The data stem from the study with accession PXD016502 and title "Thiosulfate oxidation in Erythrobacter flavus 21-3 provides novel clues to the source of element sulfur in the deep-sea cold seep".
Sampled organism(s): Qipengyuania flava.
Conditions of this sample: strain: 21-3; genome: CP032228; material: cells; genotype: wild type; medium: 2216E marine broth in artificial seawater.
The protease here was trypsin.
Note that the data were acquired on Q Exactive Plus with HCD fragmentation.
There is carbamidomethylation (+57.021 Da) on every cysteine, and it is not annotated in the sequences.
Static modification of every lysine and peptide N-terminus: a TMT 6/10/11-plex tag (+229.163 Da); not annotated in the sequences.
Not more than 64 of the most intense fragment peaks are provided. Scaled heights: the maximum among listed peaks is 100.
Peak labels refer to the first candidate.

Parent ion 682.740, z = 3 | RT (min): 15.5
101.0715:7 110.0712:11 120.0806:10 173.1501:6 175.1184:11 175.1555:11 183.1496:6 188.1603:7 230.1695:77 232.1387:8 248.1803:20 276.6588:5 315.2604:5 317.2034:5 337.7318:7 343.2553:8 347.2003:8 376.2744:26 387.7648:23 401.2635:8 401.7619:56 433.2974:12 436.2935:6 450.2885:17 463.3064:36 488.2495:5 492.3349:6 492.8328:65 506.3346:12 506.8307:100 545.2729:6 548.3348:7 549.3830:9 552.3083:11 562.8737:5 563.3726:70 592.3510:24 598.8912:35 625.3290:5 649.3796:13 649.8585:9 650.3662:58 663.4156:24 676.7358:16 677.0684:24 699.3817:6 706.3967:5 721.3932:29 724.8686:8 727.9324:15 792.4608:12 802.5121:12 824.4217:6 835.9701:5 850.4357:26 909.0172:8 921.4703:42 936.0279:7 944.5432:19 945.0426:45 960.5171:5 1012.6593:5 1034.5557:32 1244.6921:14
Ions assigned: 376.2744 -> y1 +K | 463.3064 -> y2 +S | 592.3510 -> y3 +E | 721.3932 -> y4 +E | 850.4357 -> y5 +E | 921.4703 -> y6 +A | 1034.5557 -> y7 +L | 1244.6921 -> y9 +PI | 317.2034 -> b1 +S | 337.7318 -> b2²⁺ +K | 802.5121 -> b3 +Q | 401.7619 -> b3²⁺ | 450.2885 -> b4²⁺ +P | 1012.6593 -> b5 +I | 506.8307 -> b5²⁺ | 563.3726 -> b6²⁺ +L | 598.8912 -> b7²⁺ +A | 663.4156 -> b8²⁺ +E | 727.9324 -> b9²⁺ +E | 792.4608 -> b10²⁺ +E | 835.9701 -> b11²⁺ +S | 676.7358 -> p-H2O³⁺ | 677.0684 -> p-NH3³⁺ | 101.0715 -> immonium Q | 230.1695 -> cleaved tag
First choice: SKQPILAEEESK [99%]
Mods: only the fixed ones | Formula: C82[13C]12H159N18[15N]3O28 | Intensity explained: 60% | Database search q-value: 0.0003 | Protein: TIGR02300 family protein (D0Y83_12200, A0A222EUB3) | Measured neutral mass: 2045.198 Da | Order not shown by the fragments: none